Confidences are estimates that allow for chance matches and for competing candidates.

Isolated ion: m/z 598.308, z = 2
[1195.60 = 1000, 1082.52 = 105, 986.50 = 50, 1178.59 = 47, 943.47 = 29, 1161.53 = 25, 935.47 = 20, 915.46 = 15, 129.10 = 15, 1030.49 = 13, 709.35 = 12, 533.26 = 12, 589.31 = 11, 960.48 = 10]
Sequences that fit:
#1 KSRDYEREI	90%
Mods: none
Chemical formula: C50H82N16O18
Calculated monoisotopic mass: 1194.5993 Da
Bonds covered: 2 of 8
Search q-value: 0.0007
From protein: Lymphoid-specific helicase (HELLS, Q9NRZ9)
Residues: 776-784
Species: Homo sapiens
Peaks accounted for: 709.35 = y5; 935.47 = b7; 589.31 = precursor-H2O 2+; 1195.60 = precursor

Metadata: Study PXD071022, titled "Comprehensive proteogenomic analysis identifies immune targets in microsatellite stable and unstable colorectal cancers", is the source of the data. Species: Homo sapiens. These peptides were analyzed without prior protease digestion. The instrument was Orbitrap Ascend.